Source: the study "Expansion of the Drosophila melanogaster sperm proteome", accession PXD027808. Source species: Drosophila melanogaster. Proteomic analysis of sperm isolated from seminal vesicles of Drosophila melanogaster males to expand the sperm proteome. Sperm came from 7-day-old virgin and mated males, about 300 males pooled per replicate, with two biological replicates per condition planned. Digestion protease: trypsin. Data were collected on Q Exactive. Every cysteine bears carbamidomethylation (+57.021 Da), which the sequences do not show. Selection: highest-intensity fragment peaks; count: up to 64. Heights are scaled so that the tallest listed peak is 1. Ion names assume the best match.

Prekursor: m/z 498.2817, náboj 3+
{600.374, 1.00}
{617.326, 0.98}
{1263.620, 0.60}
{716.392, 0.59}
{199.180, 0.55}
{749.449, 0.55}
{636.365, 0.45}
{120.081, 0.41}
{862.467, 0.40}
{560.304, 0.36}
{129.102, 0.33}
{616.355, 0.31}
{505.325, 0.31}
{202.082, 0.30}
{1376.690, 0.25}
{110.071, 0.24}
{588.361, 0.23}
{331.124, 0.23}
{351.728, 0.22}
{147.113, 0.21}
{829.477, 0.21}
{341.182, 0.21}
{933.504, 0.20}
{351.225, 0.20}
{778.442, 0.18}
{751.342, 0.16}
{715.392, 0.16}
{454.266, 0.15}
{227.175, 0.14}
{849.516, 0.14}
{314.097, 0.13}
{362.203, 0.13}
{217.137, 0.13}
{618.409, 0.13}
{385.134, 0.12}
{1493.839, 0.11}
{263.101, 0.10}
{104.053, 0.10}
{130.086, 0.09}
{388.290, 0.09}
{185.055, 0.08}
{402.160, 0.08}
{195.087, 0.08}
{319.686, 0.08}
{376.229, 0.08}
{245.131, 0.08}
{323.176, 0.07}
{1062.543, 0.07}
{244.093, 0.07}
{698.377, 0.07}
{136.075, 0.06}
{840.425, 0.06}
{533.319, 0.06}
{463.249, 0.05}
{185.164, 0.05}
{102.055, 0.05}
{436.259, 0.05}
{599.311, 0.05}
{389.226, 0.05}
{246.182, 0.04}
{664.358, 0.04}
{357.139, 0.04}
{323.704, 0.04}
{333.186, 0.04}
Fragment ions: imm(M) 104.053; imm(H) 110.071; y1-H2O 129.102; y1-NH3 130.086; y1 147.113; b2 195.087; y4 362.203; b7 2+ 389.226; y5 463.249; a5 505.325; b5 533.319; y6 560.304; y7-H2O 599.311; y7 617.326; a6 636.365; b6 664.358; y8-H2O 698.377; y8 716.392; y9 829.477
Ranked matches: {"HGKPIMLVGPTGTGK": "very strong, 99%"}
Precursor error: +0.1 ppm
Share of listed intensity explained: 34%
Bond coverage: 9 of 14
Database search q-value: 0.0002
From protein: Dynein axonemal heavy chain 7 (Dhc36C, A0A6H2EJG3)
Probably mixed in: ILSNEAFDPDKIK (3+, m/z 497.27): b2 227.175; y3 388.290; y5 600.374; y7 862.467; y8 933.504; y9 1062.543; y11 1263.620